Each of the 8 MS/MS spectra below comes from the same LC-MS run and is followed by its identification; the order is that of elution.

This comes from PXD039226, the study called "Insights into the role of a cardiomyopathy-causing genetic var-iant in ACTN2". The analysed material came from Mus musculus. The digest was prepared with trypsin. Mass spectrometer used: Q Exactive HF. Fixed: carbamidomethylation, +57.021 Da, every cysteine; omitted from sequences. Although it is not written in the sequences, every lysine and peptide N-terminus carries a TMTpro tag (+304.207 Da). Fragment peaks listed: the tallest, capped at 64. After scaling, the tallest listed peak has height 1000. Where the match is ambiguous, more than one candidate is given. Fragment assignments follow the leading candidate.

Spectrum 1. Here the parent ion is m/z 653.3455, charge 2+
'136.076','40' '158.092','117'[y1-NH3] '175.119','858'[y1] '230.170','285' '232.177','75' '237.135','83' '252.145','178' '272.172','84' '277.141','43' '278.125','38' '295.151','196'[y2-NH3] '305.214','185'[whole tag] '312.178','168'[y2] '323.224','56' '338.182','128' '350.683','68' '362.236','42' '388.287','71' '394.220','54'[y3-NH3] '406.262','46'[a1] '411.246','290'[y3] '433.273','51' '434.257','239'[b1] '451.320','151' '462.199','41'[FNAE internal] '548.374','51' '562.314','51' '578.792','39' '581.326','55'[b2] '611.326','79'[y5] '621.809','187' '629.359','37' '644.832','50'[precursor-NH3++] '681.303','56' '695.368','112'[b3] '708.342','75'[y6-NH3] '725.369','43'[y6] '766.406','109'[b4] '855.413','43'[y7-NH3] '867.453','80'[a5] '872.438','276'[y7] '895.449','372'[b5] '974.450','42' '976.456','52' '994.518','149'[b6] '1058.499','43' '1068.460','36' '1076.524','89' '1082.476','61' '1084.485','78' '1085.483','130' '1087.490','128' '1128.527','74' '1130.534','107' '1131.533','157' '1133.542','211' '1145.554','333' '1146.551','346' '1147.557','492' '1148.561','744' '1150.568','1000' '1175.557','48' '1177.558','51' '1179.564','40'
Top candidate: EFNAEVHR
Match probability: 99%
Mods: only the fixed ones | Chemical formula: C51[13C]7H89N15[15N]2O17 | Calculated mass: 1304.6798 Da | Mass error: -2.6 ppm | Intensity explained: 37% | Residues the ladder does not order: none

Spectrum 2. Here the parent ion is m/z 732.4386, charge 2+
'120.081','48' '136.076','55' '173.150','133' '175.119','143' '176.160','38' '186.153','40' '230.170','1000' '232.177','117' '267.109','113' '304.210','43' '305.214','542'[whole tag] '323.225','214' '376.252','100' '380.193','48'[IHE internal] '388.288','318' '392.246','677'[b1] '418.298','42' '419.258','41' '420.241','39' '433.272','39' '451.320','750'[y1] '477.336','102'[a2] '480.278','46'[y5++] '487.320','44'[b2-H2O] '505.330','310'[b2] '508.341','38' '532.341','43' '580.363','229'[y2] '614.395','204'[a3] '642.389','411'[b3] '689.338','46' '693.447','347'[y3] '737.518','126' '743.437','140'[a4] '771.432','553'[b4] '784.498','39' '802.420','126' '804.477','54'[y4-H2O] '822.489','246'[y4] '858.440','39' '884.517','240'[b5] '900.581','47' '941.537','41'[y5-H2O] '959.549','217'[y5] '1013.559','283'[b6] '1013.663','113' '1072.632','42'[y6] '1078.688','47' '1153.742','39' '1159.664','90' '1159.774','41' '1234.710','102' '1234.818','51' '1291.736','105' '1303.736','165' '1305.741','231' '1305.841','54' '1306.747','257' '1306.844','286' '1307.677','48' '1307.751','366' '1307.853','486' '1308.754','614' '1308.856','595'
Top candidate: SIHELEK
Match probability: 99%
Mods: only the fixed ones | Chemical formula: C53[13C]14H112N12[15N]4O19 | Calculated mass: 1462.8641 Da | Mass error: -1.0 ppm | Intensity explained: 45% | Residues the ladder does not order: none

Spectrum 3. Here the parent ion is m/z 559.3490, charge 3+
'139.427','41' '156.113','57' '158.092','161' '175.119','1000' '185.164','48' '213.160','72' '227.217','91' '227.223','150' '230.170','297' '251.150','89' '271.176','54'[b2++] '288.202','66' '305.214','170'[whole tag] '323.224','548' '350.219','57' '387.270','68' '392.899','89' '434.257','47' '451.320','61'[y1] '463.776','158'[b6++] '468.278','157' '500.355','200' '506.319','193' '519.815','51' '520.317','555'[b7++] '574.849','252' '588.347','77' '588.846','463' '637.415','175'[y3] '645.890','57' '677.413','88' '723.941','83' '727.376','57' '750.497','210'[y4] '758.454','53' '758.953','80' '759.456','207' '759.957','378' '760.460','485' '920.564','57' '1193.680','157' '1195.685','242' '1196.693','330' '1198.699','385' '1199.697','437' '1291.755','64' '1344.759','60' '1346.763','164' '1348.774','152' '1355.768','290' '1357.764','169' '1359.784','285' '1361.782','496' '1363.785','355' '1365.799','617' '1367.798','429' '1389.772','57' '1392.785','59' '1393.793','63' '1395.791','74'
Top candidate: VHSQVAIVSK
Match probability: 85%
Other possibilities: none of these, 15%
Mods: only the fixed ones | Chemical formula: C63[13C]14H132N16[15N]4O20 | Calculated mass: 1675.0278 Da | Mass error: -1.6 ppm | Intensity explained: 11% | Residues the ladder does not order: V1-H2, S3-A6, V8-S9

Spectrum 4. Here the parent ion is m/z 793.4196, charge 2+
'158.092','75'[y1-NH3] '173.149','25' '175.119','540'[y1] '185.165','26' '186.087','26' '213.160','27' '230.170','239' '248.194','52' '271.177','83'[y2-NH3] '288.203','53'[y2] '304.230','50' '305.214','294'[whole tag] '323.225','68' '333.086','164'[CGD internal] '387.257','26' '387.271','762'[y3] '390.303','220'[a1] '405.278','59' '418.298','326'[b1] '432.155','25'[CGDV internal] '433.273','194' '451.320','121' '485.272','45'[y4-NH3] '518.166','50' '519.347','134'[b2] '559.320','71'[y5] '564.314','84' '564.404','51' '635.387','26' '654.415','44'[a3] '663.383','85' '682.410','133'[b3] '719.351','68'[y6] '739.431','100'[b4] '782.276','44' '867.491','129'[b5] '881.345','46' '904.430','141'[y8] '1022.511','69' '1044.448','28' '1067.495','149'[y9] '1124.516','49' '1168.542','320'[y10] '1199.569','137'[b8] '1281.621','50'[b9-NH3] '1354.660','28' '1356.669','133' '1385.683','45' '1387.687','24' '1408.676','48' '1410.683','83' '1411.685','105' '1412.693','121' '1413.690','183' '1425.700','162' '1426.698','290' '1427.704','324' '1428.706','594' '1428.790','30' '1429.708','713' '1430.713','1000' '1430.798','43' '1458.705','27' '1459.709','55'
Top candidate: ITYGQCGDVLR
Match probability: 99%
Mods: only the fixed ones | Chemical formula: C62[13C]7H113N17[15N]2O21S | Calculated mass: 1584.8255 Da | Mass error: -0.5 ppm | Intensity explained: 43% | Residues the ladder does not order: G7-D8

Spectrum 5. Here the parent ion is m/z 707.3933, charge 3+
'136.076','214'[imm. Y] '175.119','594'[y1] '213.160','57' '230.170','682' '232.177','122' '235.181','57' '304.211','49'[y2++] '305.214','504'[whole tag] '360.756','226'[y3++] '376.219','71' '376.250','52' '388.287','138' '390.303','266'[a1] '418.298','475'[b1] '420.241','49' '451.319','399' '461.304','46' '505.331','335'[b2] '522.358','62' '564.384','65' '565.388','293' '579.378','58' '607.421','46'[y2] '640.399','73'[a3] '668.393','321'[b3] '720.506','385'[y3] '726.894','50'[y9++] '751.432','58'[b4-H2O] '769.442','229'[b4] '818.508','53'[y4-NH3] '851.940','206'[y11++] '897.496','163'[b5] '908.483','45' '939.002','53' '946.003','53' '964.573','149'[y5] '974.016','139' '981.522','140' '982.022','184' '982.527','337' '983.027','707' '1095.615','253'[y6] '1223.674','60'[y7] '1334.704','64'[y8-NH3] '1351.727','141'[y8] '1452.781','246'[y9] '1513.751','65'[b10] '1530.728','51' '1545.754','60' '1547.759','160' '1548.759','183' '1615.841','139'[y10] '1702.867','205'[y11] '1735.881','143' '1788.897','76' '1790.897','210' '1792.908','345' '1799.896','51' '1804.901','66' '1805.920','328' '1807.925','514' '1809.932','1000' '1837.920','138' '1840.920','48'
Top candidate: LSYTQQMEDLKR
Match probability: 99%
Mods: only the fixed ones | Chemical formula: C80[13C]14H156N20[15N]4O28S | Calculated mass: 2119.1593 Da | Mass error: -0.6 ppm | Intensity explained: 44% | Residues the ladder does not order: E8-D9

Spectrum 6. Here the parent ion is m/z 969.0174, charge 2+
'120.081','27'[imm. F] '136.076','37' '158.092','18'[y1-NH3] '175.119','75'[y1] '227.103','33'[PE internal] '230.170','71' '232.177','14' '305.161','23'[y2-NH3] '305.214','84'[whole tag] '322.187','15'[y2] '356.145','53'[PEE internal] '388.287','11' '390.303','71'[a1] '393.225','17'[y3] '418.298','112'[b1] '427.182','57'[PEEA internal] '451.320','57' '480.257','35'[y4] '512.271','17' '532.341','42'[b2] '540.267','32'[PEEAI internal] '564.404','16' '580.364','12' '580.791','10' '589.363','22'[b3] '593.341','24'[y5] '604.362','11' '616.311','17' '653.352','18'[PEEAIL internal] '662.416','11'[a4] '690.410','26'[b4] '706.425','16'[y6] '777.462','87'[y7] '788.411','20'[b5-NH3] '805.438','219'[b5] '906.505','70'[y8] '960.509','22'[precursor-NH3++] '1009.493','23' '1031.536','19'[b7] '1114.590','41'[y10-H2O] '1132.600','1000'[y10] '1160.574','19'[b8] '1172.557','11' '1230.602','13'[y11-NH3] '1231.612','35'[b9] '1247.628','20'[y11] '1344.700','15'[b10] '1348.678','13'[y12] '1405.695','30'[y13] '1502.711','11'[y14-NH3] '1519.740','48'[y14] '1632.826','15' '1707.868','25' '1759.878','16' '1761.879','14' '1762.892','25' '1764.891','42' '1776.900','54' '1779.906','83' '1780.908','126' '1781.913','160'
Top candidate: LNGTDPEEAILSAFR
Match probability: 99%
Mods: only the fixed ones | Chemical formula: C79[13C]7H138N20[15N]2O28 | Calculated mass: 1936.0226 Da | Mass error: -1.2 ppm | Intensity explained: 74% | Residues the ladder does not order: P6-E7

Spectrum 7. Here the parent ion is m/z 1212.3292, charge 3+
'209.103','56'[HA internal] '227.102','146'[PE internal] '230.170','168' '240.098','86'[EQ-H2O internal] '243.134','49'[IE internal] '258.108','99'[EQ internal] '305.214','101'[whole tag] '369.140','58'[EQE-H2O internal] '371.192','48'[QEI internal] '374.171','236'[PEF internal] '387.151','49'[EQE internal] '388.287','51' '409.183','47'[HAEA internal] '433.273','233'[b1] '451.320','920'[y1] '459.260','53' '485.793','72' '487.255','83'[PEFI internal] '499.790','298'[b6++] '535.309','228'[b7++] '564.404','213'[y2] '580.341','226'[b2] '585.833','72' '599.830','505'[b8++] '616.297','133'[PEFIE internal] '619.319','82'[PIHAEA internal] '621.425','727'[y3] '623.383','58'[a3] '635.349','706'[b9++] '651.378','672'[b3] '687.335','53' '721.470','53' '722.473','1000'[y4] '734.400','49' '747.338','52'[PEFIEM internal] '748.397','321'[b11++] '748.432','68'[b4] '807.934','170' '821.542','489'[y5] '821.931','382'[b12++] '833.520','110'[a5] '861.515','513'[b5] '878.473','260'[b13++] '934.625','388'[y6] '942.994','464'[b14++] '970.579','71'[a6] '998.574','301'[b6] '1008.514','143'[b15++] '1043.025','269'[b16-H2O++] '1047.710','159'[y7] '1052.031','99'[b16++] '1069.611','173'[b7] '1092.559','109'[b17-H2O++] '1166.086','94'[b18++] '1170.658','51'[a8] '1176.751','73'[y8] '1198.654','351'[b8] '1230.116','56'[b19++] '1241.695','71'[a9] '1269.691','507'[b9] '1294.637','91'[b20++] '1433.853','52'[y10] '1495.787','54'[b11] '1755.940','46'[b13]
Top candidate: QFAPIHAEAPEFIEMSVEQEILVTGIK
Match probability: 99%
Mods: only the fixed ones | Chemical formula: C154[13C]14H266N34[15N]4O48S | Calculated mass: 3633.9614 Da | Mass error: +1.2 ppm | Intensity explained: 95% | Residues the ladder does not order: P10-E11

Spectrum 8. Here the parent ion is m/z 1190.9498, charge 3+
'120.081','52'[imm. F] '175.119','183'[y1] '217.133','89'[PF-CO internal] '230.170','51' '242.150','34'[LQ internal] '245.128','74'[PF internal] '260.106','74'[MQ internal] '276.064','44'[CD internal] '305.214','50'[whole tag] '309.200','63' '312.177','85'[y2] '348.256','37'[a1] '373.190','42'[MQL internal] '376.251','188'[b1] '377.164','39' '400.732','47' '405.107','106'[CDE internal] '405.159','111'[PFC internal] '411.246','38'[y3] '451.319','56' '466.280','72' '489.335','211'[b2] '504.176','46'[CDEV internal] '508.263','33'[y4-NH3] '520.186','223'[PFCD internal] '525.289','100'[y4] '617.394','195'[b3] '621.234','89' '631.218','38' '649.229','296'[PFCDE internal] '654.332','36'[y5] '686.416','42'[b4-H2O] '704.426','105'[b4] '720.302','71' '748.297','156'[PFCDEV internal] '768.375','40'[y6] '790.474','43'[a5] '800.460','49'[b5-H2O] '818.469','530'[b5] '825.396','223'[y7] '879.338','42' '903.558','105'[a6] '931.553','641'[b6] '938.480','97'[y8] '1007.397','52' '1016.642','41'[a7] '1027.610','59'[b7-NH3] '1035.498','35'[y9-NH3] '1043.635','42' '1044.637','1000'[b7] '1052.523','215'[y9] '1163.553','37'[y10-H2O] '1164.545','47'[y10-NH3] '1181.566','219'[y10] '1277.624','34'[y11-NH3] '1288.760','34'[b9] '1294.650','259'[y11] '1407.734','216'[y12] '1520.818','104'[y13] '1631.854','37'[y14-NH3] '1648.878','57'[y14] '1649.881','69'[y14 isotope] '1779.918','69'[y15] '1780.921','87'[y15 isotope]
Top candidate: ALQSNILPFCDEVMQLLLENLGNENVHR
Match probability: 99%
Mods: only the fixed ones | Chemical formula: C149[13C]7H253N41[15N]2O48S2 | Calculated mass: 3569.8295 Da | Mass error: -0.5 ppm | Intensity explained: 91% | Residues the ladder does not order: P8-F9, C10-V13